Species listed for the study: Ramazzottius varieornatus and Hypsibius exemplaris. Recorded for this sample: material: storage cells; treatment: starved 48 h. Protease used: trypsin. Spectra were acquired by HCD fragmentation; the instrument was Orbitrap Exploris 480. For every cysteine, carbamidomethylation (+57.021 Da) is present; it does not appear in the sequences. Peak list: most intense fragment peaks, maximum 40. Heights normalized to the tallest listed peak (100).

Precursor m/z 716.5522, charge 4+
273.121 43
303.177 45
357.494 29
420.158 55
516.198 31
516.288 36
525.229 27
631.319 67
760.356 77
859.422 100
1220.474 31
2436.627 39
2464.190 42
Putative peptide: SGQM(ox)PTSDDTDDDEFFTVVEDNVAGR, very likely
Modified residues: oxidation on M4
Monoisotopic mass: 2862.1774 Da
Bonds covered: 7 of 25
Source protein: Vitellogenin (RvY_01073-1, A0A1D1UL42)
Residues: 202-227
Species: Ramazzottius varieornatus
Neutral mass: 2862.180 Da
Fragment annotation: 303.177 -> y3 +AGR, 516.288 -> y5 +NV, 631.319 -> y6 +D, 760.356 -> y7 +E, 859.422 -> y8 +V, 273.121 -> b3 +SGQ, 420.158 -> b4 +M(ox)